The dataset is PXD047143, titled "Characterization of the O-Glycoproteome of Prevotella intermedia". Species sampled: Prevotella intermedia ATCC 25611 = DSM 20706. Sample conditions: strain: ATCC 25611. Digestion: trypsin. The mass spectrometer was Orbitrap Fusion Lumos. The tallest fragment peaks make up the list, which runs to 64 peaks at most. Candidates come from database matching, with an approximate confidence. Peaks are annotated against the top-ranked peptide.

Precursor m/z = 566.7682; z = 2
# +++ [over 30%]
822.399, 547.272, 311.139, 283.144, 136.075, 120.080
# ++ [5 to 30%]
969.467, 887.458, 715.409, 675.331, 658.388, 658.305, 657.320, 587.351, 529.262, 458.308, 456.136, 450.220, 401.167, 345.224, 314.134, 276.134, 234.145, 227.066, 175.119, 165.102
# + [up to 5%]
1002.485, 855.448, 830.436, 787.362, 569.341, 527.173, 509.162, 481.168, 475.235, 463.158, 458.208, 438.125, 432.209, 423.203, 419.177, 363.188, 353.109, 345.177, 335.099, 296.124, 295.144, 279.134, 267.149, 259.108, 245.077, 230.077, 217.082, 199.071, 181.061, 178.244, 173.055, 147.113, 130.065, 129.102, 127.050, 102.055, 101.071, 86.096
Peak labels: y1 147.113 | y2 234.145 | y3 363.188 | y4 450.220 | y5 547.272 | y6 675.331 | y7 822.399 | y8 969.467 | b2 311.139 | b3 458.208 | y1-H2O 129.102 | y3-H2O 345.177 | y4-H2O 432.209 | y5-H2O 529.262 | y6-H2O 657.320 | y6-NH3 658.305 | a2 283.144 | internal SE-H2O 199.071 | internal SE 217.082 | internal FF-CO 267.149 | internal FQ 276.134 | internal FF 295.144 | internal PSE-H2O 296.124 | internal PSE 314.134 | internal PSES 401.167 | internal FFQ 423.203 | imm. Q 101.071 | imm. E 102.055 | imm. F 120.080 | imm. Y 136.075
First choice: YFFQPSESK
P(correct): 99%
Alternative assignments: none in contention
Modifications: none
Molecular formula: C54H73N11O16
Calculated monoisotopic mass: 1131.5237 Da
Backbone bonds with an ion: 8 of 8
Measured neutral mass: 1131.522 Da
Order taken from the database: none